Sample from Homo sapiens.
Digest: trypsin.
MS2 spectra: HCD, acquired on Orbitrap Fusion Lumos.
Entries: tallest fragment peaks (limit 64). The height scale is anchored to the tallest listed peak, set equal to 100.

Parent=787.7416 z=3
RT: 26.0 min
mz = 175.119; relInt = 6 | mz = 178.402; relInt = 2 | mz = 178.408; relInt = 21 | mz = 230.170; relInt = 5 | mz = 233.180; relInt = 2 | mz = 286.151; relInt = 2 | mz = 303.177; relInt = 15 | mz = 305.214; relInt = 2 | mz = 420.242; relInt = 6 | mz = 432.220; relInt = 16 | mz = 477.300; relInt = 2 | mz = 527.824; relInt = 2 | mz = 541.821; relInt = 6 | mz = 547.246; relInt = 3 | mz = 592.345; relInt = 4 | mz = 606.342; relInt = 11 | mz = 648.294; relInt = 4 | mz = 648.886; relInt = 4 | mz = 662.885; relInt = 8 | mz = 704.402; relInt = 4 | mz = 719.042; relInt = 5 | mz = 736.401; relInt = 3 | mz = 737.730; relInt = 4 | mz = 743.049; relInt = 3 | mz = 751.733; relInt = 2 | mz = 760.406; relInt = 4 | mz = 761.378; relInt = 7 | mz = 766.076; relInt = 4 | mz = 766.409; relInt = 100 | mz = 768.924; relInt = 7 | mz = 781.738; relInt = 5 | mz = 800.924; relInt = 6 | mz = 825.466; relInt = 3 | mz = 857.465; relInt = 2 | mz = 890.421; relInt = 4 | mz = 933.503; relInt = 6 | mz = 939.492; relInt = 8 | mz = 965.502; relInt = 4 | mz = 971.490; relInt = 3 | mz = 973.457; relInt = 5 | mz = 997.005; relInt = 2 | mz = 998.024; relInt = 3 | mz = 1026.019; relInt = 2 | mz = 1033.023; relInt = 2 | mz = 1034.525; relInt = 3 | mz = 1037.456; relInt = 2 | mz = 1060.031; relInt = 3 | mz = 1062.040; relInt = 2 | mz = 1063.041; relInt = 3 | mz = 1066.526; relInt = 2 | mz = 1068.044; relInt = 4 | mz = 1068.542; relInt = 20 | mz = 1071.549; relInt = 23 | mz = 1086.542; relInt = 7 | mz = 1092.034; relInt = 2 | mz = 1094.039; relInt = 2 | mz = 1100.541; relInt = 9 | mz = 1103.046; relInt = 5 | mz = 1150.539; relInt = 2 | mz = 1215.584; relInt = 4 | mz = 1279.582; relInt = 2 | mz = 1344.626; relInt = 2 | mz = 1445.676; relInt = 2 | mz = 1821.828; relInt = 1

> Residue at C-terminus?
It is arginine (R).

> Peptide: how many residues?
It contains 14 residues.

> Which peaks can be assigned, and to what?
175.119	y1+
303.177	y2+
432.220	y3+
547.246	y4+
648.294	y5+
761.378	y6+
890.421	y7+
1037.456	y8+
1150.539	y9+
1279.582	y10+
971.490	y13++
420.242	b1+
477.300	b3++
541.821	b4++
606.342	b5++
662.885	b6++
736.401	b7++
800.924	b8++
857.465	b9++
965.502	b11++
286.151	y2-NH3+
973.457	y8-CH4SO+
1086.542	y9-CH4SO+
1215.584	y10-CH4SO+
1344.626	y11-CH4SO+
1445.676	y12-CH4SO+
939.492	y13-CH4SO++
766.409	parent-CH4SO+++
781.738	parent-H2O+++
305.214	intact tag

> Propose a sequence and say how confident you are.
[TMTpro]-DK[TMTpro]TEELM[Oxidation]ELTDEQR
Posterior probability: 99%
Other contenders: -

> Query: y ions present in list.
y1, y2, y3, y4, y5, y6, y7, y8, y9, y10 and y13.

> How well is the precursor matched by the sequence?
m/z calculated: 787.7415. Resulting error: +0.1 ppm.

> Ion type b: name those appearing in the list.
b1, b3, b4, b5, b6, b7, b8, b9 and b11.

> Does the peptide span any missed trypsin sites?
1, located after K2.